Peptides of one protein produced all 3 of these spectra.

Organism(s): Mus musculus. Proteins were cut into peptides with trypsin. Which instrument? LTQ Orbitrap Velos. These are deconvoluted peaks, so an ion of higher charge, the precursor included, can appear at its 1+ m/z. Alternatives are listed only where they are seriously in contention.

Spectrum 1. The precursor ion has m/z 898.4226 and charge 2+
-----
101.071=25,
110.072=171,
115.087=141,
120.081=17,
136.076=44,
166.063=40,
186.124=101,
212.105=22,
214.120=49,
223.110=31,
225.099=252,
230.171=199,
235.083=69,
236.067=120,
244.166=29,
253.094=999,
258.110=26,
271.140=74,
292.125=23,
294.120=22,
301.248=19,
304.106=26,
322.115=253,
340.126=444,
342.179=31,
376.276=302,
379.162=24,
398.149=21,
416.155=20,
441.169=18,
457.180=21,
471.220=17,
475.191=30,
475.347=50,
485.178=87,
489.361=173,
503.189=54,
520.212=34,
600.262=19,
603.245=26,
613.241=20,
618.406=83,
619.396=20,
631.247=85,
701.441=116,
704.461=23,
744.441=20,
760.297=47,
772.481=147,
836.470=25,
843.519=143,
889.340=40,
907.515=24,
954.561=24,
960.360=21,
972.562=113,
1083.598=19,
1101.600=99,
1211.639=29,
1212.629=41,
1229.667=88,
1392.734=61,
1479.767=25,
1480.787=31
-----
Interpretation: DHSYQEEAAM(ox)ELK(tmt)
Estimated confidence: near certain
Alternatives: nothing close
Peak identities:
  101.071 imm. Q
  110.072 imm. H
  136.076 imm. Y
  225.099 a2
  230.171 tag ion
  235.083 b2-18
  253.094 b2
  258.110 int QE
  322.115 b3-18
  340.126 b3
  376.276 y1
  379.162 int SYQ
  475.191 a4
  485.178 b4-18
  489.361 y2
  503.189 b4
  613.241 b5-18
  618.406 y3
  631.247 b5
  701.441 y4-64
  760.297 b6
  772.481 y5-64
  836.470 y5
  843.519 y6-64
  889.340 b7
  907.515 y6
  960.360 b8
  972.562 y7-64
  1101.600 y8-64
  1229.667 y9-64

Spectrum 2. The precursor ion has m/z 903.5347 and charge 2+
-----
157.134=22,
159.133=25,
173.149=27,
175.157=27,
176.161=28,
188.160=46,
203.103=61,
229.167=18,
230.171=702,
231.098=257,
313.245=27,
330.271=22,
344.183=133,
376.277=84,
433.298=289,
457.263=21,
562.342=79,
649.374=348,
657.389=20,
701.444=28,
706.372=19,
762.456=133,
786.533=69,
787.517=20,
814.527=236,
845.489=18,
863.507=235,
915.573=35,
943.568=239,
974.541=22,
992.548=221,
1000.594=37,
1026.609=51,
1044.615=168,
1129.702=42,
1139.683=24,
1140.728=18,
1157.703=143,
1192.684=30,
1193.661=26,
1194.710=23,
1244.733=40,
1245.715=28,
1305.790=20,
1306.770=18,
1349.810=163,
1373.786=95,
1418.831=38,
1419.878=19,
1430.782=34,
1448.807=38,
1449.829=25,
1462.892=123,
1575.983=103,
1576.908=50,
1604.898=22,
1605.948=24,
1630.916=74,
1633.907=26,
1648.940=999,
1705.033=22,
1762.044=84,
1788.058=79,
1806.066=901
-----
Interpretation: TELLK(tmt)ETISEGK(tmt)
Estimated confidence: near certain
Alternatives: nothing close
Peak identities:
  203.103 a2
  230.171 tag ion
  231.098 b2
  344.183 b3
  376.277 y1
  433.298 y2
  457.263 b4
  562.342 y3
  649.374 y4
  701.444 int LK(tmt)ET
  762.456 y5
  786.533 a5
  814.527 b5
  845.489 y6-18
  863.507 y6
  915.573 a6
  943.568 b6
  974.541 y7-18
  992.548 y7
  1026.609 b7-18
  1044.615 b7
  1129.702 a8
  1139.683 b8-18
  1157.703 b8
  1244.733 b9
  1349.810 y8
  1373.786 b10
  1462.892 y9
  1575.983 y10
  1705.033 y11
  1806.066 precursor

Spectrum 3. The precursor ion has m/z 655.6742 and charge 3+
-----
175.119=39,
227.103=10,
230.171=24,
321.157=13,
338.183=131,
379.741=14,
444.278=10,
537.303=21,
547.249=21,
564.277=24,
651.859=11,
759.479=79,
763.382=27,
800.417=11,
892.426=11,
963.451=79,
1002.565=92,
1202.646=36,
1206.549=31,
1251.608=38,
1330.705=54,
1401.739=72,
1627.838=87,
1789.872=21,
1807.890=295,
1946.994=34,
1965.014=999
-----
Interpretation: (tmt)-GK(tmt)DQDAEQAPEYR
Estimated confidence: near certain
Alternatives: nothing close
Peak identities:
  175.119 y1
  230.171 tag ion
  321.157 y2-17
  338.183 y2
  444.278 b4^2+
  537.303 b6^2+
  547.249 y4-17
  564.277 y4
  759.479 b3
  763.382 y6
  892.426 y7
  963.451 y8
  1002.565 b5
  1202.646 b7
  1206.549 y10
  1330.705 b8
  1401.739 b9
  1627.838 b11
  1965.014 precursor

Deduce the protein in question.
Myelin-oligodendrocyte glycoprotein (Mog, Q61885).

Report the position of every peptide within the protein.
GKDQDAEQAPEYR (82-94), TELLKETISEGK (97-108), DHSYQEEAAMELK (130-142).

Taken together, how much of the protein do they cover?
Together they cover 38 out of 246 residues (15%).